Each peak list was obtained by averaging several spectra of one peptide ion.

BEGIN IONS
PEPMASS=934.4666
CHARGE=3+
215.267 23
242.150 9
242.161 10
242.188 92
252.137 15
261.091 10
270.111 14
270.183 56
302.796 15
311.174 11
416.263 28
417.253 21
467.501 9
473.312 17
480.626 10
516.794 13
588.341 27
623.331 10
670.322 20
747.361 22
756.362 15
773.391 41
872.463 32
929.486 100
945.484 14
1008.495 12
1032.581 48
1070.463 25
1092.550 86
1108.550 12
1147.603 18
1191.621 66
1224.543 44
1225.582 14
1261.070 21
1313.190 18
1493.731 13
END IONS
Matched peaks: QL internal = 242.150 | a2+ = 242.188 | b2+ = 270.183 | y3+ = 416.263 | b3+ = 417.253 | b5-H2O+ = 623.331 | b12++ = 670.322 | b14-H2O++ = 747.361 | b14++ = 756.362 | y6+ = 773.391 | y7+ = 872.463 | y8+ = 929.486 | y9+ = 1092.550 | y10+ = 1191.621
Interpretation: [+57.0215]-VLFSHPGSNDLDATVVYGVNQDQLR (confidence 0.90)
Modified residues: carbamidomethylation on the N-terminus
Molecular formula: C122H189N35O41
Monoisotopic mass: 2800.3780 Da
Intensity explained: 59%
Cleavages seen: 10 of 24
Protein: D-erythrose-4-phosphate dehydrogenase (epd, P0A9B6)
Position in protein: 120-144
Species: Escherichia coli
Order taken from the database: V1-L2, S4-D12, A13-T14, N20-D22, Q23-R25

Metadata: The sample analysed here came from Escherichia coli. The peptide ions were fragmented by HCD.